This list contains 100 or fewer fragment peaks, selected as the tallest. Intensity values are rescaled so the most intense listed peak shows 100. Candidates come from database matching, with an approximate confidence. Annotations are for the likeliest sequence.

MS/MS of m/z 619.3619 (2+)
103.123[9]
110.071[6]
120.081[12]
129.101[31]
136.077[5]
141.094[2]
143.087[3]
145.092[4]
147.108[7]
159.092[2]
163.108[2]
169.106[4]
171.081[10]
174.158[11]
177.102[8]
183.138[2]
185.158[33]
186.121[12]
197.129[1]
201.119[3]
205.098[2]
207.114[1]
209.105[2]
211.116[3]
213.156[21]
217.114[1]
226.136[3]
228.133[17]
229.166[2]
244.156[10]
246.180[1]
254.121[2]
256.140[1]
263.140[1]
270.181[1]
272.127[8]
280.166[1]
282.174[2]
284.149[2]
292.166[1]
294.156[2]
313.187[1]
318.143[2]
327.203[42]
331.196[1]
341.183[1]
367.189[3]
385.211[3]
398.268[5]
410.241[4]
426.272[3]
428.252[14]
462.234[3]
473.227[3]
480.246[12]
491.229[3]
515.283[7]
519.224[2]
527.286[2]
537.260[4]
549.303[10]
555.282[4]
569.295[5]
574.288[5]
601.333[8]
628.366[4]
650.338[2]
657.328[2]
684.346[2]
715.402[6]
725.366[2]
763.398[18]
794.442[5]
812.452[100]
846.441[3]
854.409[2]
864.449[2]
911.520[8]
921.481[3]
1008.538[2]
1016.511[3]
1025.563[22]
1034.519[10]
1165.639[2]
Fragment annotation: 129.101 is y1-H2O | 197.129 is internal VP | 228.133 is internal IN | 313.187 is y3-H2O | 327.203 is b3 | 331.196 is y3 | 385.211 is internal PSLS | 410.241 is y4-H2O | 426.272 is b4 | 428.252 is y4 | 515.283 is y5 | 569.295 is internal PSLSPS | 628.366 is y6 | 715.402 is y7 | 794.442 is y8-H2O | 812.452 is y8 | 911.520 is y9 | 1008.538 is y10-NH3 | 1025.563 is y10
Leading candidate: VINVPSLSPSPK [near certain, 99%]
Calculated mass: 1236.7078 Da
Explained intensity: 47%
Bond coverage: 8 of 11
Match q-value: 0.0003
Residues the ladder does not order: V1-I2, S10-K12

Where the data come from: Protein cleavage by trypsin.